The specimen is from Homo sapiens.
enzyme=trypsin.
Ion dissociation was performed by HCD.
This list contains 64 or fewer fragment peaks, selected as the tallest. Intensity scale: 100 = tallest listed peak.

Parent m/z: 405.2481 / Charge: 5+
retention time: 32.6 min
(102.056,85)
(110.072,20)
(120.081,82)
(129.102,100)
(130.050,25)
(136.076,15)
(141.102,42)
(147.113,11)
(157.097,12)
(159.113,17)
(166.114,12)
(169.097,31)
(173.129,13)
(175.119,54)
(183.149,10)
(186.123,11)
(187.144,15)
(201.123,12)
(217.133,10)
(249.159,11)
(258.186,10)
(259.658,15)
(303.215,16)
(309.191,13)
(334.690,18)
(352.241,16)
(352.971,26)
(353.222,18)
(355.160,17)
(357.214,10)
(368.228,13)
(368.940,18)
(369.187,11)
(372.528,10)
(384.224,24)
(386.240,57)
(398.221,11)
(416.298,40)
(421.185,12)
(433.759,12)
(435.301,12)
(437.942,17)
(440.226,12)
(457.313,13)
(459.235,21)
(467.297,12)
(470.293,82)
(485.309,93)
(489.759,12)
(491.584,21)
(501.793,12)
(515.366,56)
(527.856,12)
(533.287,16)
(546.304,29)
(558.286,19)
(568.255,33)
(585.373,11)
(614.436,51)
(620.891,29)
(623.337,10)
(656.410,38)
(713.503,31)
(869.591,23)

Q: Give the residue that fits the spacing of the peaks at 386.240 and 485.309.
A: The separation is 99.069, consistent with valine (V) at residue mass 99.068.

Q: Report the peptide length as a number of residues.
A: The peptide has 20 residues.

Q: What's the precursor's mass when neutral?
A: 2021.204 Da. Working: subtract the proton mass 1.00728 from the m/z, then multiply by 5.

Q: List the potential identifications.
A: KTVGVEPAADGKGVVVVIKR [99%]

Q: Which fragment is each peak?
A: 102.056 Imm-E | 129.102 int. VG-CO | 141.102 int. PA-CO | 157.097 int. VG | 169.097 int. PA | 173.129 int. TV-CO | 175.119 y1 | 186.123 int. GK | 201.123 int. TV | 258.186 y4++ | 303.215 y2 | 352.241 y10+++ | 355.160 int. PAAD | 357.214 int. TVGV | 368.228 b4-H2O | 386.240 b4 | 416.298 y3 | 435.301 y8++ | 437.942 y13+++ | 457.313 a5 | 467.297 b5-H2O | 470.293 y14+++ | 485.309 b5 | 515.366 y4 | 527.856 y10++ | 585.373 y11++ | 614.436 y5 | 620.891 y12++ | 656.410 y13++ | 713.503 y6 | 869.591 y8

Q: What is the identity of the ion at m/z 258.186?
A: The ion y4++ accounts for m/z 258.186: the last 4 residues (VIKR), charge 2+.

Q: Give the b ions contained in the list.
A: b4 and b5.